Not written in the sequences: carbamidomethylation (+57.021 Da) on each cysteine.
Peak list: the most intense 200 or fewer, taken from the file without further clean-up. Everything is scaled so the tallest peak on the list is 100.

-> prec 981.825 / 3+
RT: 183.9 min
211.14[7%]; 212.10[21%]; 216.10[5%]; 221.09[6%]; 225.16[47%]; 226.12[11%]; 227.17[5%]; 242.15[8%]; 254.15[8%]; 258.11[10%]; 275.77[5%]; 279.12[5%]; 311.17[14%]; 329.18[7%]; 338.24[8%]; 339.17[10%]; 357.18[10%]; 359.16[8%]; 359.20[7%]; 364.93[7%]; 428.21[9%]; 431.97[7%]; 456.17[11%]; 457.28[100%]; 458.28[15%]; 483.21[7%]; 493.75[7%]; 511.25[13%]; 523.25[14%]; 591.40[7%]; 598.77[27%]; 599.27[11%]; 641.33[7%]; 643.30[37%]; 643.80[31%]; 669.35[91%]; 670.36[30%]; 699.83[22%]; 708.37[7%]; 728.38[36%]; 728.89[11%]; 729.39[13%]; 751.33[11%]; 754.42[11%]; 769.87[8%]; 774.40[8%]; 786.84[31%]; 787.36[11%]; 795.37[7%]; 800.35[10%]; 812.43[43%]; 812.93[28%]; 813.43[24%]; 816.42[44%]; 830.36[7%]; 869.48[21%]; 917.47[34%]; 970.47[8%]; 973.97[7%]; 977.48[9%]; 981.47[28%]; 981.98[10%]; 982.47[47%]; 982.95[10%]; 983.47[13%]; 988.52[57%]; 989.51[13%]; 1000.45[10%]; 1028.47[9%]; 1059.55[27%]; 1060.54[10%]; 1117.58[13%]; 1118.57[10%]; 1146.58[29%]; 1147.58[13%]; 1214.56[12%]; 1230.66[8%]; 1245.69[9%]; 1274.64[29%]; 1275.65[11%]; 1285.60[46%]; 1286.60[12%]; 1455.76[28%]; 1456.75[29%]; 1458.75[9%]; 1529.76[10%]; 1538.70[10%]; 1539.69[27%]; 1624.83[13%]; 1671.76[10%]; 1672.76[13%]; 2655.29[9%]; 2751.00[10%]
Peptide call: EGAVATGEDPTSVAIASIQSAATFPDPNVK (99%)
Mods: none | Formula: C127H203N33O47 | Calculated monoisotopic mass: 2942.4509 Da | Explained intensity: 45% | From protein: Upstream stimulatory factor 1 (USF1, P22415) | Precursor neutral mass: 2942.453 Da
Ions assigned:
212.10,int PN
216.10,int QS
242.15,int IQ
258.11,b3
311.17,int PNV
329.18,a4
339.17,b4-H2O
357.18,b4
359.16,int ATGE
428.21,b5
457.28,y4
458.28,y4 M+1
511.25,b6-H2O
523.25,int PDPNV
669.35,y6
670.36,y6 M+1
816.42,y7
830.36,b9
917.47,y8
988.52,y9
1028.47,b11
1059.55,y10
1146.58,y11
1147.58,y11 M+1
1214.56,b13
1274.64,y12
1275.65,y12 M+1
1285.60,b14
1286.60,b14 M+1
1456.75,y14-H2O
1538.70,b17-H2O

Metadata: The biological material was derived from Homo sapiens. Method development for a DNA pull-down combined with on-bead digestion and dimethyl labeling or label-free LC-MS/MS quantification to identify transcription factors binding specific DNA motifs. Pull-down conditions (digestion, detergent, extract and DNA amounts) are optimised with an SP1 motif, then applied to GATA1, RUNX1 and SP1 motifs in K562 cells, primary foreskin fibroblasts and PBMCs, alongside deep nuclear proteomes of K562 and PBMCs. The sample: strain: K562; treatment: none (nuclear proteome); extract: nuclear extract, FASP digest; method: label-free, SAX fractionation; fraction: SAX pH 3. Fragmentation mode: HCD.